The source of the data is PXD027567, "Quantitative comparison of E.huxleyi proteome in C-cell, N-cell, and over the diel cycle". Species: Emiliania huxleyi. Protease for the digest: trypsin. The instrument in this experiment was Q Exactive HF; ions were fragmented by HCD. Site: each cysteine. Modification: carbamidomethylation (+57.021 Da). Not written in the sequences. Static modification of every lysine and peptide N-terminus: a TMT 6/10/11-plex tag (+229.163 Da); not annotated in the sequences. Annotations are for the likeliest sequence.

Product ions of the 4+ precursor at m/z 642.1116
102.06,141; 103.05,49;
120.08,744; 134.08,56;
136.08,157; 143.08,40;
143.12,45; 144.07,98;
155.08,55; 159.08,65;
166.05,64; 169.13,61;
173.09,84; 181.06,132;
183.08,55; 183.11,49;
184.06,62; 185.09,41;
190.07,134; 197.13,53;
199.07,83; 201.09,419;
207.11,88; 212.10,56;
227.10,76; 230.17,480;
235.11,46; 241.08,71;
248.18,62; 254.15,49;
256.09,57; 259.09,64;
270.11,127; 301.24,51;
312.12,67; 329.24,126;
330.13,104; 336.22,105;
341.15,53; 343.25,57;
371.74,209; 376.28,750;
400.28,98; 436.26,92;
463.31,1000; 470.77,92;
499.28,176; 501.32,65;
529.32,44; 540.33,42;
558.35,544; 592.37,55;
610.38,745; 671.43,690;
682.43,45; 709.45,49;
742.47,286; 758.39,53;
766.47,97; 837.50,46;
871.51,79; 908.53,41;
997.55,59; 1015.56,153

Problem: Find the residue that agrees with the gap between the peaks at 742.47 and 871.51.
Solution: That is a gap of 129.04, so it matches glutamate (E) (residue mass 129.04).

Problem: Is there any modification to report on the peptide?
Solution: The answer is no.

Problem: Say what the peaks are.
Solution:
| m/z | ion |
|---|---|
| 376.28 | y1 +K |
| 463.31 | y2 +S |
| 610.38 | y3 +F |
| 709.45 | y4 +V |
| 766.47 | y5 +G |
| 837.50 | y6 +A |
| 329.24 | b1 +V |
| 400.28 | b2 +A |
| 501.32 | b3 +T |
| 558.35 | b4 +G |
| 671.43 | b5 +L |
| 742.47 | b6 +A |
| 871.51 | b7 +E |
| 1015.56 | b9 +SG |
| 592.37 | y3-H2O |
| 540.33 | b4-H2O |
| 997.55 | b9-H2O |
| 301.24 | a1 |
| 143.08 | int(AA) |
| 155.08 | int(AT-H2O) |
| 159.08 | int(TG) |
| 173.09 | int(AT) |
| 183.08 | int(AE-H2O) |
| 201.09 | int(AE) |
| 207.11 | int(FS-CO) |
| 235.11 | int(FS) |
| 241.08 | int(EE-H2O) |
| 259.09 | int(EE) |
| 312.12 | int(AEE-H2O) |
| 330.13 | int(AEE) |
| 102.06 | Imm-E |
| 120.08 | Imm-F |
| 230.17 | intact tag |

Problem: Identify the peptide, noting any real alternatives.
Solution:
* VATGLAESGLLSAAEEAGVFSK - very high